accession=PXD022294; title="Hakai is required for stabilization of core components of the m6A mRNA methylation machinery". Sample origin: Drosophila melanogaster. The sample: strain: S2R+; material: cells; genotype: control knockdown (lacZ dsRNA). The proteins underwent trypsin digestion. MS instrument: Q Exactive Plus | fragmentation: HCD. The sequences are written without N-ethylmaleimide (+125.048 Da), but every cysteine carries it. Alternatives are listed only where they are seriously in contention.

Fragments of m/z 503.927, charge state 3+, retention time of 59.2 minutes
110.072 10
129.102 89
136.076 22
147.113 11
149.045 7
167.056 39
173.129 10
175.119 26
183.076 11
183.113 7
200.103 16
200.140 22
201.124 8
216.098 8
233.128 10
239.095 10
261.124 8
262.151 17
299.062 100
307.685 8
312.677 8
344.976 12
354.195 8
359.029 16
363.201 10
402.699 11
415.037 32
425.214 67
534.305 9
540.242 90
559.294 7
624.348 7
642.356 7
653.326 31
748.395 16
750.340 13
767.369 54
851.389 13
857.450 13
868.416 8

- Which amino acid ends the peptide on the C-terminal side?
  It is arginine (R).

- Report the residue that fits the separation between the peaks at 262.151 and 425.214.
  Delta = 163.063; match: tyrosine (Y) (residue mass 163.063).

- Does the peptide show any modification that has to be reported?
  No, none.

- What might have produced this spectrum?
  AKINNTTNLDYSR
Estimated confidence: confident

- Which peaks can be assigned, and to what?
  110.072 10 ?
129.102 89 ?
136.076 22 imm. Y
147.113 11 ?
149.045 7 ?
167.056 39 ?
173.129 10 ?
175.119 26 y1
183.076 11 ?
183.113 7 b2-NH3
200.103 16 ?
200.140 22 b2
201.124 8 ?
216.098 8 int NT
233.128 10 ?
239.095 10 ?
261.124 8 ?
262.151 17 y2
299.062 100 ?
307.685 8 ?
312.677 8 b6-H2O 2+
344.976 12 ?
354.195 8 ?
359.029 16 ?
363.201 10 b7-H2O 2+
402.699 11 ?
415.037 32 ?
425.214 67 y3
534.305 9 ?
540.242 90 y4
559.294 7 ?
624.348 7 b6-H2O
642.356 7 b6
653.326 31 y5
748.395 16 ?
750.340 13 y6-NH3
767.369 54 y6
851.389 13 y7-NH3
857.450 13 b8
868.416 8 y7

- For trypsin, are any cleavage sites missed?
  The sequence shows 1: after K2.

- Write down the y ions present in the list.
  y1, y2, y3, y4, y5, y6 and y7.